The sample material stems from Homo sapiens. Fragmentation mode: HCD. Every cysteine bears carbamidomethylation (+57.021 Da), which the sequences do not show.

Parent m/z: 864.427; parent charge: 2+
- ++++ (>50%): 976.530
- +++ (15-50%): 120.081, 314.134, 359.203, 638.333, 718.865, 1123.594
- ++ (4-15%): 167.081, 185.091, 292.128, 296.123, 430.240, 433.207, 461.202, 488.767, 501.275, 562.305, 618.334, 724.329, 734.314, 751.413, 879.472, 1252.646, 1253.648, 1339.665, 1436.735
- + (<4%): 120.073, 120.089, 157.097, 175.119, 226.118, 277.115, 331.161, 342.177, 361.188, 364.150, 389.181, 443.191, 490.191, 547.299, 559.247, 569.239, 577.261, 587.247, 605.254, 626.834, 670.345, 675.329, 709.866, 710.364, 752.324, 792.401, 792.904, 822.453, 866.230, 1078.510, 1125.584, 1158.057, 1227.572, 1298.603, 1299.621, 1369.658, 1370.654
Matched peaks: 120.081 (imm. F); 157.097 (PS-CO internal); 167.081 (PS-H2O internal); 175.119 (y1); 185.091 (PS internal); 226.118 (PGA internal); 277.115 (EF internal); 292.128 (b3); 296.123 (PSE-H2O internal); 314.134 (PSE internal); 342.177 (y3-NH3); 359.203 (y3); 361.188 (a4); 364.150 (SEF internal); 389.181 (b4); 430.240 (y4); 461.202 (FPSE internal); 488.767 (y10++); 501.275 (y5); 547.299 (PGALHA internal); 562.305 (y11++); 577.261 (a6); 587.247 (b6-H2O); 605.254 (b6); 626.834 (y12++); 638.333 (y6); 670.345 (y13++); 709.866 (y14-H2O++); 710.364 (y14-NH3++); 718.865 (y14++); 724.329 (a7); 734.314 (b7-H2O); 751.413 (y7); 752.324 (b7); 792.401 (y15++); 792.904 (y15++ isotope); 822.453 (y8); 879.472 (y9); 976.530 (y10); 1123.594 (y11); 1227.572 (b12); 1252.646 (y12); 1253.648 (y12 isotope); 1298.603 (b13); 1339.665 (y13); 1369.658 (b14); 1370.654 (b14 isotope); 1436.735 (y14)
Match: SGFPSEFPGALHAAPSR [99%]
PTMs: none
Elemental formula: C78H114N22O23
Monoisotopic mass: 1726.8427 Da
Explained intensity: 93%
Precursor neutral mass: 1726.839 Da
Order not shown by the fragments: S1-G2, P15-S16